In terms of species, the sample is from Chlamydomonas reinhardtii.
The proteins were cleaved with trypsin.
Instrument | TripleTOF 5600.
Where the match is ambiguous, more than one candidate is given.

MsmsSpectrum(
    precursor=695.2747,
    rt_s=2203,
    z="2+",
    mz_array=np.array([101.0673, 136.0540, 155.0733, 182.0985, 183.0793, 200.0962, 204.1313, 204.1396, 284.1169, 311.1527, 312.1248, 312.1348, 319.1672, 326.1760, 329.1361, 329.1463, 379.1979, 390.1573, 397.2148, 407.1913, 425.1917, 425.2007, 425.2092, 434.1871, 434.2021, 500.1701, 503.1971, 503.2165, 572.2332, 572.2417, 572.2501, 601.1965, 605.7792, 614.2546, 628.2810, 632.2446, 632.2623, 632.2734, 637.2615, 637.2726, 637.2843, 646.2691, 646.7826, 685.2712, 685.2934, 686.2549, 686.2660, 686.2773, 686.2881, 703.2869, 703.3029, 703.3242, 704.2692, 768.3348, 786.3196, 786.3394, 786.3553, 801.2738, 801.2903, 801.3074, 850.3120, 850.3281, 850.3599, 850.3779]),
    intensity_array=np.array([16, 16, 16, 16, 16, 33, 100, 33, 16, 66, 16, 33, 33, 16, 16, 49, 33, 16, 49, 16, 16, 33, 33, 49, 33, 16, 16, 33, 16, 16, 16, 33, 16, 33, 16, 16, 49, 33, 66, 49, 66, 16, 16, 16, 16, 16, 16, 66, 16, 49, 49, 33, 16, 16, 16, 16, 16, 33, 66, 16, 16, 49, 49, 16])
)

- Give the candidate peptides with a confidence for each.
  1. QAELM[Oxidation]AES[Phospho]DDGK (99%)

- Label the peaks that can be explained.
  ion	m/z
y2	204.13
b3	329.15
y4	434.19
y7-H3PO4	703.29
y8-H3PO4	850.33
y3	319.17
b4-NH3	425.20
y5-H3PO4	503.22
y5	601.20
y7	801.27
b2-NH3	183.08
b3-NH3	312.12
b5-NH3	572.24
y6-H3PO4	632.24
p-H3PO4++	646.27
p-H2O++	686.25

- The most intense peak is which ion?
  mz=204.1313; ion=y2; description=the last 2 residues (GK), charge 1+

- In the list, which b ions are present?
  b3.

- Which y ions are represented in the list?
  y2, y3, y4, y5 and y7.

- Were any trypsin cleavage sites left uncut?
  Missed sites: 0.